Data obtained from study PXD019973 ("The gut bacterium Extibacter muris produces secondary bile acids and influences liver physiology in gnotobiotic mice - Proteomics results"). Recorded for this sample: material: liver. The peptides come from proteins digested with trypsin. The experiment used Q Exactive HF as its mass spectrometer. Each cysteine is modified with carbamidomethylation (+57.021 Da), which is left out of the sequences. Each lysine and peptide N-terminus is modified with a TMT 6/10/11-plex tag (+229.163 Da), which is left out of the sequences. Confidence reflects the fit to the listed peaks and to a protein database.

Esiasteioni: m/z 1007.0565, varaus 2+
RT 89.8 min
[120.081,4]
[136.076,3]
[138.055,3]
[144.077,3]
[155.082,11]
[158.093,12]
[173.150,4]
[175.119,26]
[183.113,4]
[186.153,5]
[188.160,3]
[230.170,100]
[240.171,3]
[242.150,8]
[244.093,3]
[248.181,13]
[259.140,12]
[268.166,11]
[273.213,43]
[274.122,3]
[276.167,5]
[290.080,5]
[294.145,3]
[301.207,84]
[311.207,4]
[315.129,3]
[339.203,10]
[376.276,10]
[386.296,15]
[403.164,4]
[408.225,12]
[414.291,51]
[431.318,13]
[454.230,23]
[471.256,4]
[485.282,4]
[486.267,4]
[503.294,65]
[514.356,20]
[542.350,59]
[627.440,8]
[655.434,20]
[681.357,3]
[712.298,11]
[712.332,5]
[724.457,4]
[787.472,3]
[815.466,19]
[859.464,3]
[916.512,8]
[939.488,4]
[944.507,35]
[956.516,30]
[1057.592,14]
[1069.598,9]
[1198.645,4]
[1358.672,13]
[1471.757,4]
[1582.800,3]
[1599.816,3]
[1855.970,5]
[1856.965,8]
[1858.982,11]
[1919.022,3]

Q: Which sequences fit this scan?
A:
  ALQICELPGLADQVTR, firm

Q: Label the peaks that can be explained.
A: 175.119 y1, 276.167 y2, 503.294 y4, 859.464 y8, 956.516 y9, 1069.598 y10, 1198.645 y11, 1358.672 y12, 1471.757 y13, 1599.816 y14, 301.207 b1, 414.291 b2, 542.350 b3, 655.434 b4, 815.466 b5, 944.507 b6, 1057.592 b7, 158.093 y1-NH3, 259.140 y2-NH3, 485.282 y4-H2O, 486.267 y4-NH3, 939.488 y9-NH3, 1582.800 y14-NH3, 273.213 a1, 386.296 a2, 514.356 a3, 627.440 a4, 787.472 a5, 916.512 a6, 155.082 internal PG, 242.150 internal LQ, 244.093 internal DQ, 268.166 internal LPG, 274.122 internal IC, 290.080 internal CE, 315.129 internal ADQ, 339.203 internal PGLA, 403.164 internal ICE, 454.230 internal PGLAD, 230.170 intact tag

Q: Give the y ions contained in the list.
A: y1, y2, y4, y8, y9, y10, y11, y12, y13 and y14.